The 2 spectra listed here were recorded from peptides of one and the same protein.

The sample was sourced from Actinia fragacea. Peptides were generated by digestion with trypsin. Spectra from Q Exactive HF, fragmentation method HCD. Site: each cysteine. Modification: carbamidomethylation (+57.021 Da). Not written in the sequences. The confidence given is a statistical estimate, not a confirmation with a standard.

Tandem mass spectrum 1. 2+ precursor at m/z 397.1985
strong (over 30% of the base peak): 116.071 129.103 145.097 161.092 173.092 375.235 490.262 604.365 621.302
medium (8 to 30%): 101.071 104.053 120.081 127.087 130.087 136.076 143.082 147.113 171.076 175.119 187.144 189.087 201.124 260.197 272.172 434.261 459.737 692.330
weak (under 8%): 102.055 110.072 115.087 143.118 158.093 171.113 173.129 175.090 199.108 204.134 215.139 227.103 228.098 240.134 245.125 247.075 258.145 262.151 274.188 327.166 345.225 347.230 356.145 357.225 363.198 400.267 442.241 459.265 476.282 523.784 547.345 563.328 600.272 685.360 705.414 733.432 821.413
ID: TAMDLSR
How sure: almost certain, 99%
Fragment assignments:
  175.119 y1
  262.151 y2
  375.235 y3
  490.262 y4
  621.302 y5
  173.092 b2
  158.093 y1-NH3
  245.125 y2-NH3
  357.225 y3-H2O
  145.097 a2
  173.129 internal LS-CO
  201.124 internal LS
  247.075 internal MD
  104.053 M immonium

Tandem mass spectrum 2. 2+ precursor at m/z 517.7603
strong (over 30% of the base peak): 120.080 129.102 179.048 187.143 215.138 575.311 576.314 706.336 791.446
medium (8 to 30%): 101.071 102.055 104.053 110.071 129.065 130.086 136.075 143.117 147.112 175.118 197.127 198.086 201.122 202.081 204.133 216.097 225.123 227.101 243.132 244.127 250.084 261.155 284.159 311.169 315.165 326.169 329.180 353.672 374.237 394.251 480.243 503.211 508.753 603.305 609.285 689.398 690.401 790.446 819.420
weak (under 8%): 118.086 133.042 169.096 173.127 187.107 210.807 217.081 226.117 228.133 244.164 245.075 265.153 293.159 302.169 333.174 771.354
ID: QSLPEFEGK
How sure: almost certain, 99%
Fragment assignments:
  147.112 y1
  204.133 y2
  333.174 y3
  480.243 y4
  609.285 y5
  706.336 y6
  353.672 y6^2
  819.420 y7
  216.097 b2
  329.180 b3
  129.102 y1-H2O
  130.086 y1-NH3
  187.107 y2-NH3
  315.165 y3-H2O
  198.086 b2-H2O
  311.169 b3-H2O
  101.071 a1
  508.753 parent-H2O^2
  503.211 internal PEFE
  102.055 E immonium
  120.080 F immonium

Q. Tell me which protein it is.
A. Endoplasmin-like (LOC116304863, A0A6P8IX34, Actinia tenebrosa).

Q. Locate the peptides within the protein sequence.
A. QSLPEFEGK (614-622), TAMDLSR (746-752).

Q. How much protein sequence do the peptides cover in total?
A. The coverage comes to 16 of 859 residues, or 2%.